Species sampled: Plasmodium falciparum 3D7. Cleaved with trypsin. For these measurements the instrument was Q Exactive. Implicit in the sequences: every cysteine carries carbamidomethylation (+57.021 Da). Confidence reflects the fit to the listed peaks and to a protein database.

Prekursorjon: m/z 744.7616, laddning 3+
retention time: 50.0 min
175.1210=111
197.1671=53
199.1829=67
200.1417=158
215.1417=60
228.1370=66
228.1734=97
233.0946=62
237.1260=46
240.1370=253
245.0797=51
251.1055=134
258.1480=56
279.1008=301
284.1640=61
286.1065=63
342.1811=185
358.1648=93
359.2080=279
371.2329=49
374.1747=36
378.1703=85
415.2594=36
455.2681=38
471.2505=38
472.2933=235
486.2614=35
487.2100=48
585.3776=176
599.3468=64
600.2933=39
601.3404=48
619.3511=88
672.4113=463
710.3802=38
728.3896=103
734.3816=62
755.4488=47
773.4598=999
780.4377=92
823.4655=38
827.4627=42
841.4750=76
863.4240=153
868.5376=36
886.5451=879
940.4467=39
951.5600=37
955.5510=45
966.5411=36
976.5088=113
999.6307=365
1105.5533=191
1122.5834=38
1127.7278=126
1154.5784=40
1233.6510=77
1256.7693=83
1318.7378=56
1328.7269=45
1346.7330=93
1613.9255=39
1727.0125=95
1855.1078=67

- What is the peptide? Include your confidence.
  YDVKLDEIEKIITSILPSR
Chance of being right: 90%

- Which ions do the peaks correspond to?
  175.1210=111 y1
197.1671=53 ?
199.1829=67 ?
200.1417=158 ?
215.1417=60 internal IT
228.1370=66 y4-NH3 2+
228.1734=97 internal VK
233.0946=62 ?
237.1260=46 ?
240.1370=253 internal EK-H2O
245.0797=51 internal DE
251.1055=134 a2
258.1480=56 internal EK
279.1008=301 b2
284.1640=61 ?
286.1065=63 ?
342.1811=185 y3-NH3
358.1648=93 internal LDE
359.2080=279 y3
371.2329=49 internal IEK
374.1747=36 ?
378.1703=85 b3
415.2594=36 internal IITS
455.2681=38 y4-NH3
471.2505=38 internal LDEI
472.2933=235 y4
486.2614=35 internal KLDE
487.2100=48 internal DEIE
585.3776=176 y5
599.3468=64 ?
600.2933=39 ?
601.3404=48 b5-H2O
619.3511=88 b5
672.4113=463 y6
710.3802=38 ?
728.3896=103 ?
734.3816=62 b6
755.4488=47 y7-H2O
773.4598=999 y7
780.4377=92 ?
823.4655=38 ?
827.4627=42 ?
841.4750=76 ?
863.4240=153 b7
868.5376=36 y8-H2O
886.5451=879 y8
940.4467=39 ?
951.5600=37 ?
955.5510=45 ?
966.5411=36 ?
976.5088=113 b8
999.6307=365 y9
1105.5533=191 b9
1122.5834=38 ?
1127.7278=126 y10
1154.5784=40 ?
1233.6510=77 b10
1256.7693=83 y11
1318.7378=56 a11
1328.7269=45 b11-H2O
1346.7330=93 b11
1613.9255=39 y14
1727.0125=95 y15
1855.1078=67 y16